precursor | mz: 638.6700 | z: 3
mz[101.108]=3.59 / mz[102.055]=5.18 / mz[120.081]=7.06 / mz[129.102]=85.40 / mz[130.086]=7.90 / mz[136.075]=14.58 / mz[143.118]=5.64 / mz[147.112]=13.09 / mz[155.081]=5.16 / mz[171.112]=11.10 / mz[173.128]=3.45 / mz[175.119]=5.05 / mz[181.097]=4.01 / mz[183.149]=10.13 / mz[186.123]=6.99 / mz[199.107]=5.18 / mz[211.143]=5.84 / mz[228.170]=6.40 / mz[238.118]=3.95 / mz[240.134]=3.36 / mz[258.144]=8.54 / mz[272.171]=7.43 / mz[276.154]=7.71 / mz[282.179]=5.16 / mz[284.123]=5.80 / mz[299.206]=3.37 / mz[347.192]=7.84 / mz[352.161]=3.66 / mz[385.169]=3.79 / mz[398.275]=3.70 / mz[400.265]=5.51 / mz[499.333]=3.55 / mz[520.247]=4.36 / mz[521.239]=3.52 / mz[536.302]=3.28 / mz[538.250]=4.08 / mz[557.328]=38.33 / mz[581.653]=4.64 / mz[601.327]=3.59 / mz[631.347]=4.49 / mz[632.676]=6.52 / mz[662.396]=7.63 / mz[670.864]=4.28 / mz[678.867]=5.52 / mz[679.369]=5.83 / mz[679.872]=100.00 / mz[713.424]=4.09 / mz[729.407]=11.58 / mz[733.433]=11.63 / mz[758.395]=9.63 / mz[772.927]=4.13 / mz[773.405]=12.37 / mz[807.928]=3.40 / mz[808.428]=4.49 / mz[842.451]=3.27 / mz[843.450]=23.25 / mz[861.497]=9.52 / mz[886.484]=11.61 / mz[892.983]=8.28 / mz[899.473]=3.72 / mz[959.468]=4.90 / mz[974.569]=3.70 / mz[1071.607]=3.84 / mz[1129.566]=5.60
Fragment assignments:
* 175.119 = y(1) +R
* 272.171 = y(2) +P
* 400.265 = y(3) +K
* 499.333 = y(4) +V
* 662.396 = y(5) +Y
* 733.433 = y(6) +A
* 861.497 = y(7) +Q
* 974.569 = y(8) +L
* 631.347 = y(11)²⁺ +GET
* 679.872 = y(12)²⁺ +P
* 729.407 = y(13)²⁺ +V
* 772.927 = y(14)²⁺ +S
* 581.653 = y(16)³⁺ +PT
* 670.864 = y(12)-H2O²⁺
* 352.161 = b(5)-H2O
* 284.123 = int. PGE
* 385.169 = int. PGET
* 101.108 = imm. K
* 102.055 = imm. E
* 136.075 = imm. Y
Rank 1: GGGPTSVPGETLQAYVKPR
Match confidence: 90%
Chemical formula: C84H136N24O27
Calculated monoisotopic mass: 1913.0007 Da
Error: -6.5 ppm
Share of listed intensity explained: 36%
Bond coverage: 13 of 18
Order not shown by the fragments: P4-T5, G9-T11

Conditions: Derived from Marchantia polymorpha. Conditions of this sample: run type: fraction series; material: thallus with rhizoids; pooled conditions: Tak-1, Tak-2, Mpfer-1, Mpmri-1; extract: strong cation exchange fractionation; fraction: SCX fraction 8. Proteins were subjected to digestion with trypsin. Instrument: Q Exactive Plus; fragmentation: HCD.